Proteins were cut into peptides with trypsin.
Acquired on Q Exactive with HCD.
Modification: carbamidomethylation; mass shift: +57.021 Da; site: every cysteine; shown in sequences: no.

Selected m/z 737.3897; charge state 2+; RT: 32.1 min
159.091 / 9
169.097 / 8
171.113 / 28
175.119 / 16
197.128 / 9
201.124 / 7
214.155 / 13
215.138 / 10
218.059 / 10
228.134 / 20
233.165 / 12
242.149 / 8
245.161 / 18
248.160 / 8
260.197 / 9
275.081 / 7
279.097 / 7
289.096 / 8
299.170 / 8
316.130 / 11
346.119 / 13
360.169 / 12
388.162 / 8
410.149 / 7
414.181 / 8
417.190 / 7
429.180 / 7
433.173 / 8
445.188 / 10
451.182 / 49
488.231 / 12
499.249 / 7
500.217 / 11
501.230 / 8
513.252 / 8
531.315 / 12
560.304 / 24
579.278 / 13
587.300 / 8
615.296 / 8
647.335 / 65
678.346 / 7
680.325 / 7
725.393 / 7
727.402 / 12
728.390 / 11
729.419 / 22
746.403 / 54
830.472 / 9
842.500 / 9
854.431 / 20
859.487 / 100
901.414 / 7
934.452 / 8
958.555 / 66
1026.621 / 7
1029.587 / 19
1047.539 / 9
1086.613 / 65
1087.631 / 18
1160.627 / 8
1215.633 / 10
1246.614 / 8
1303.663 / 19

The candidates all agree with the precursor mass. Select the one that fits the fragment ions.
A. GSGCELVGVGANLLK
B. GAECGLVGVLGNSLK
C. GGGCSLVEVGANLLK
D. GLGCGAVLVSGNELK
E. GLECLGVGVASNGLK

D, sequence GLGCGAVLVSGNELK.

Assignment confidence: confident
Marked peaks: 859.487 (y8), 958.555 (y9), 647.335 (y6), 1086.613 (y11), 746.403 (y7), 171.113 (b2), 560.304 (y5), 228.134 (b3), 1029.587 (y10), 1303.663 (y13), 346.119 (internal GCGA), 360.169 (a4), 218.059 (internal GC), 445.188 (b5), 260.197 (y2), 587.300 (a7), 388.162 (b4), 615.296 (b7), 289.096 (internal CGA), 417.190 (a5), 275.081 (internal GCG)